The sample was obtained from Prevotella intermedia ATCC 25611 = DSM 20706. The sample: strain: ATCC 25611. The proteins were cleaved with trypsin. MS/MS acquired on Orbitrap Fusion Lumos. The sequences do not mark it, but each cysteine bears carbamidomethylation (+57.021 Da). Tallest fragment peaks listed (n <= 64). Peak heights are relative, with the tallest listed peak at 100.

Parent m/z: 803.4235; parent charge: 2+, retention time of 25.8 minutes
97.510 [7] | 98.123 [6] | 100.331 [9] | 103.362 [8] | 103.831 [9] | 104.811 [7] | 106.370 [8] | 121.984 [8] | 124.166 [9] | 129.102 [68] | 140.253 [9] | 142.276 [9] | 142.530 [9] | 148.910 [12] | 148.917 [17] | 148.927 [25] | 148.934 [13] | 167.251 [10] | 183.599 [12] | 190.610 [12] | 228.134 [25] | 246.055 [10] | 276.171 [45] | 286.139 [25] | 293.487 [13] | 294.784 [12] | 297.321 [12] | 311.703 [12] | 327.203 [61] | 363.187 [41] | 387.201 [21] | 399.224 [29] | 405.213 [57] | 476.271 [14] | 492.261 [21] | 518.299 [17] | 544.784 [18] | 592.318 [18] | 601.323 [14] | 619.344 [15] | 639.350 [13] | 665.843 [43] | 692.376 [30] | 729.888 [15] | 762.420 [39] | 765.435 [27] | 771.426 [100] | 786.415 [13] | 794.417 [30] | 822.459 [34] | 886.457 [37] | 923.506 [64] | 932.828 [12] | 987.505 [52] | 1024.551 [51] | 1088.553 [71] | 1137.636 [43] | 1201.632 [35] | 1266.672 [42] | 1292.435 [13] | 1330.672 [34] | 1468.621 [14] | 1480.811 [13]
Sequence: FKELTTGHTVIM(ox)GR [99%]
Mods: oxidation on M12 | Elemental formula: C70H116N20O21S | Theoretical neutral mass: 1604.8345 Da | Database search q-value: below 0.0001 | Observed mass: 1604.832 Da
Marked peaks:
97.510 [7] [unknown] | 98.123 [6] [unknown] | 100.331 [9] [unknown] | 103.362 [8] [unknown] | 103.831 [9] [unknown] | 104.811 [7] [unknown] | 106.370 [8] [unknown] | 121.984 [8] [unknown] | 124.166 [9] [unknown] | 129.102 [68] [unknown] | 140.253 [9] [unknown] | 142.276 [9] [unknown] | 142.530 [9] [unknown] | 148.910 [12] [unknown] | 148.917 [17] [unknown] | 148.927 [25] [unknown] | 148.934 [13] [unknown] | 167.251 [10] [unknown] | 183.599 [12] [unknown] | 190.610 [12] [unknown] | 228.134 [25] [unknown] | 246.055 [10] [unknown] | 276.171 [45] [b2] | 286.139 [25] [unknown] | 293.487 [13] [unknown] | 294.784 [12] [unknown] | 297.321 [12] [unknown] | 311.703 [12] [unknown] | 327.203 [61] [unknown] | 363.187 [41] [unknown] | 387.201 [21] [b3-H2O] | 399.224 [29] [unknown] | 405.213 [57] [b3] | 476.271 [14] [unknown] | 492.261 [21] [y4] | 518.299 [17] [b4] | 544.784 [18] [y10^2] | 592.318 [18] [y11-H2O^2] | 601.323 [14] [y11^2] | 619.344 [15] [b5] | 639.350 [13] [unknown] | 665.843 [43] [y12^2] | 692.376 [30] [y6] | 729.888 [15] [y13^2] | 762.420 [39] [unknown] | 765.435 [27] [y7-CH4SO] | 771.426 [100] [precursor-CH4SO^2] | 786.415 [13] [unknown] | 794.417 [30] [precursor-H2O^2] | 822.459 [34] [y8-CH4SO] | 886.457 [37] [y8] | 923.506 [64] [y9-CH4SO] | 932.828 [12] [unknown] | 987.505 [52] [y9] | 1024.551 [51] [y10-CH4SO] | 1088.553 [71] [y10] | 1137.636 [43] [y11-CH4SO] | 1201.632 [35] [y11] | 1266.672 [42] [y12-CH4SO] | 1292.435 [13] [unknown] | 1330.672 [34] [y12] | 1468.621 [14] [unknown] | 1480.811 [13] [unknown]